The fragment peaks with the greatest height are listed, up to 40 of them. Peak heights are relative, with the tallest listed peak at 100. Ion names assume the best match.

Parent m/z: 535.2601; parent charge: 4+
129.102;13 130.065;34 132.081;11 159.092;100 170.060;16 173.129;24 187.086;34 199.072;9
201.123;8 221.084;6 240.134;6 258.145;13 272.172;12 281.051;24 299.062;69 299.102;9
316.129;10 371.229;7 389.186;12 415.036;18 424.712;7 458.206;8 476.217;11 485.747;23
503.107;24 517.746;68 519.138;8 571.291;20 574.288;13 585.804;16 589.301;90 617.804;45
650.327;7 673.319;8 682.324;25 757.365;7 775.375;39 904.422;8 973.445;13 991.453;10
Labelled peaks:
- y2 +PR, 272.172
- y6^2, 424.712
- y8^2 +GE, 517.746
- y9^2 +L, 574.288
- y10^2 +S, 617.804
- y11^2 +E, 682.324
- b2 +KE, 258.145
- b3 +M, 389.186
- b4 +S, 476.217
- b5 +L, 589.301
- b6 +W, 775.375
- b7 +E, 904.422
- b8 +S, 991.453
- y8-CH4SO^2, 485.747
- y10-CH4SO^2, 585.804
- y11-CH4SO^2, 650.327
- y11-H2O^2, 673.319
- b2-H2O, 240.134
- b4-H2O, 458.206
- b5-H2O, 571.291
- b6-H2O, 757.365
- b8-H2O, 973.445
- SL-CO internal, 173.129
- SL internal, 201.123
- WE internal, 316.129
- immonium W, 159.092
Top candidate: KEMSLWESLGESWM[Oxidation]RPR (near certain)
Elemental formula: C93H144N26O28S2
Calculated mass: 2137.0085 Da
Precursor error: +1.3 ppm
Intensity explained: 68%
Source protein: Epidermal growth factor receptor kinase substrate 8-like protein 2 (EPS8L2, Q9H6S3)
Taxon: Homo sapiens
Observed mass: 2137.011 Da
Residues the ladder does not order: K1-E2, G10-E11, S12-R15, P16-R17

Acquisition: Biological source: Homo sapiens. The technique used to fragment the peptides was HCD.